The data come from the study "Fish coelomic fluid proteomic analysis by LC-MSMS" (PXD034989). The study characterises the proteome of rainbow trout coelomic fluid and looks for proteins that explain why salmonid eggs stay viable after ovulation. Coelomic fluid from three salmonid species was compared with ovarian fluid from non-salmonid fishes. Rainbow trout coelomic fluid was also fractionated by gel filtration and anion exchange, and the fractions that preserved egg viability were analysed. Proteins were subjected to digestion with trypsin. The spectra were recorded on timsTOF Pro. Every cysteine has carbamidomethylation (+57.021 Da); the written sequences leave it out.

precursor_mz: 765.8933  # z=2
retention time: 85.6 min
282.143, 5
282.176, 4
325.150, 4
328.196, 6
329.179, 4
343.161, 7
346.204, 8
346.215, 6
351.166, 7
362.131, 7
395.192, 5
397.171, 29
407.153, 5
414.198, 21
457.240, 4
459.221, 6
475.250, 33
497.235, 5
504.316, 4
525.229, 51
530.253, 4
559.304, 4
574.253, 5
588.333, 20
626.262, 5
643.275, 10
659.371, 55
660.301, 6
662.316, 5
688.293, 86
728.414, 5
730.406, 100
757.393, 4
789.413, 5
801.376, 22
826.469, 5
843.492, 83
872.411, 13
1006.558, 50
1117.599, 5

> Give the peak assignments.
730.406 y7; 688.293 b6; 843.492 y8; 659.371 y6; 525.229 b5; 1006.558 y9; 475.250 y4; 397.171 b4; 801.376 b7; 414.198 int(AVDQ); 588.333 y5; 872.411 b8; 346.204 y3; 343.161 int(VDQ); 328.196 y3-18; 660.301 a6; 407.153 int(DQY); 282.143 b3; 497.235 a5; 826.469 y8-17; 457.240 y4-18; 329.179 y3-17

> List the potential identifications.
1. (pyro)-QAVDQYLAAIEQAK (99%)